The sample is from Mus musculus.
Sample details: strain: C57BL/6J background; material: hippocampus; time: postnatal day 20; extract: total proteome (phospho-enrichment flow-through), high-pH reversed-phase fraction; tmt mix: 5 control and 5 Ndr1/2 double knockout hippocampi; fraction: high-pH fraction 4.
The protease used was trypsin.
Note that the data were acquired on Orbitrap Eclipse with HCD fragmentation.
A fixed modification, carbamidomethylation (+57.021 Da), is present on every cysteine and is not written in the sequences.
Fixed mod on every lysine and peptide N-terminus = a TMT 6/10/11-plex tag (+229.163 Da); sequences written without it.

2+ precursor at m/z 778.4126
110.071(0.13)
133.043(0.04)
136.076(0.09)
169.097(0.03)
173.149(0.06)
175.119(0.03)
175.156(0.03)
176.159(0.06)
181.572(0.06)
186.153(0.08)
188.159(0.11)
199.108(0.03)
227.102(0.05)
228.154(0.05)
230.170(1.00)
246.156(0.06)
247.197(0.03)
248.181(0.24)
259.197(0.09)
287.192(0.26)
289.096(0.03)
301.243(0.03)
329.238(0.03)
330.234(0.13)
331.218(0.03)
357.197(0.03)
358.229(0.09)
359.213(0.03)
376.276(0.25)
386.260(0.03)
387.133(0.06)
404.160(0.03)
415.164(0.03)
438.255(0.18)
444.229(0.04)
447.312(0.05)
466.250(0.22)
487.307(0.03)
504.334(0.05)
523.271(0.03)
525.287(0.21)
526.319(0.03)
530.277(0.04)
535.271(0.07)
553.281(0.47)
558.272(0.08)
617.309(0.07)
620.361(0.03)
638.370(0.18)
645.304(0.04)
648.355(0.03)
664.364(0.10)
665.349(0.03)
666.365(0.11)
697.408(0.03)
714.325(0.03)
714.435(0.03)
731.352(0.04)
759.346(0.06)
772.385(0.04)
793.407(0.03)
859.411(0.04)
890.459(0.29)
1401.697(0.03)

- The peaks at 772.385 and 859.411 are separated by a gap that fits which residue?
  Observed 87.026, residue mass 87.032, matched to serine (S).

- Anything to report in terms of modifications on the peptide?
  No, none.

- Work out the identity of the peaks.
  cleaved tag 230.170, b1 287.192, y1 376.276, a2 330.234, a1 259.197, b2 358.229, imm. Y 136.076, y2 447.312, b7 859.411, b6 772.385, b4 526.319, y4 697.408

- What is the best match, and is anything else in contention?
  GAPAMDSSYAK [99%]

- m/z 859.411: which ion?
  The peak at m/z 859.411 is the ion b7, which here means the first 7 residues (GAPAMDS), charge 1+.

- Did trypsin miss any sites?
  No site was missed.

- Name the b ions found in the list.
  b1, b2, b4, b6 and b7.

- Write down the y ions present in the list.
  y1, y2 and y4.